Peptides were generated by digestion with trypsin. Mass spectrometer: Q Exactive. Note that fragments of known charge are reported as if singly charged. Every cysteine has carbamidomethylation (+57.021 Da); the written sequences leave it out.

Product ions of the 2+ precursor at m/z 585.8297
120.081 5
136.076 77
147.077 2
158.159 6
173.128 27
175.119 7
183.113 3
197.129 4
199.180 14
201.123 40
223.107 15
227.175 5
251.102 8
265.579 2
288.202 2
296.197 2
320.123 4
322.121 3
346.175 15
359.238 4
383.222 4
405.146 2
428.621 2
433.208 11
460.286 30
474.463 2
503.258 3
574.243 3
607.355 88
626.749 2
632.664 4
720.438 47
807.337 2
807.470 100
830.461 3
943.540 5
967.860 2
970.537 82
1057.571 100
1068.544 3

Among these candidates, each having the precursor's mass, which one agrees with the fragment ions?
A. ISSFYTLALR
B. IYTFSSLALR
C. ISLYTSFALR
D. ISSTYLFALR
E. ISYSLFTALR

Candidate E.

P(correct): 99%
Fragment annotation: [(175.119, "y1"), (288.202, "y2"), (359.238, "y3"), (460.286, "y4"), (607.355, "y5"), (720.438, "y6"), (807.470, "y7"), (970.537, "y8"), (1057.571, "y9"), (201.123, "b2"), (183.113, "b2-H2O"), (346.175, "b3-H2O"), (433.208, "b4-H2O"), (173.128, "a2"), (223.107, "int(SY-CO)"), (251.102, "int(SY)"), (120.081, "imm F"), (136.076, "imm Y")]